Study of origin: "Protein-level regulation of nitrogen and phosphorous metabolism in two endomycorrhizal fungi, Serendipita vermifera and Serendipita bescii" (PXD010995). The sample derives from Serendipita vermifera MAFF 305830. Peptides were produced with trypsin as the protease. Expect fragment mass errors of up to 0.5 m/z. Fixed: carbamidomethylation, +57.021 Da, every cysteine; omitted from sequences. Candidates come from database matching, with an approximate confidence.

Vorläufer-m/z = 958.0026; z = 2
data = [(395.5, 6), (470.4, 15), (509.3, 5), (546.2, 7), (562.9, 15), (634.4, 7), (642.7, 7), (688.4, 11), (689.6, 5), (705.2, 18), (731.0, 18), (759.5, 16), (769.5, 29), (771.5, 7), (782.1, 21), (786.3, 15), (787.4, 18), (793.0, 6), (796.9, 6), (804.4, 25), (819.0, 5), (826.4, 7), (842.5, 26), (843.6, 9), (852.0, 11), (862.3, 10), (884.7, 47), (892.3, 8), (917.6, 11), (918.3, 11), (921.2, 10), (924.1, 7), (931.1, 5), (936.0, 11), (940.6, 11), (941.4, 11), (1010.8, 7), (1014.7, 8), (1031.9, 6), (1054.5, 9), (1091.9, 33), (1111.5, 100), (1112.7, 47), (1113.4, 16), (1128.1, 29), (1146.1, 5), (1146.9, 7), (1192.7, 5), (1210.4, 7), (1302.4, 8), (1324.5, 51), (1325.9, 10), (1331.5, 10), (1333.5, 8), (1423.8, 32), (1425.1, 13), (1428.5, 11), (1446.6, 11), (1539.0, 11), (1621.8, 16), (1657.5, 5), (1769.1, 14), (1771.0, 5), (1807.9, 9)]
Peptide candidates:
1. VNYDVNVGGLNGENPILK	near certain, 99%
PTMs: none; Monoisotopic mass: 1913.9847 Da; Mass error: +3.1 ppm; Bonds covered: 11 of 17; Organism: Serendipita vermifera; Measured neutral mass: 1913.991 Da; Peptide ends: one end was not made by the enzyme; Residues the ladder does not order: V1-Y3, N11-E13, P15-L17
Fragment assignments:
470.4 → y4
884.7 → y8
1054.5 → y10
1111.5 → y11
1324.5 → y13
1423.8 → y14
1539.0 → y15
705.2 → b6
804.4 → b7
918.3 → b9
1331.5 → b13
1769.1 → b17
1192.7 → y12-H2O
842.5 → y16-H2O++
688.4 → b6-NH3
786.3 → b7-H2O
787.4 → b7-NH3
689.6 → b6-NH3 isotope
1112.7 → y11 isotope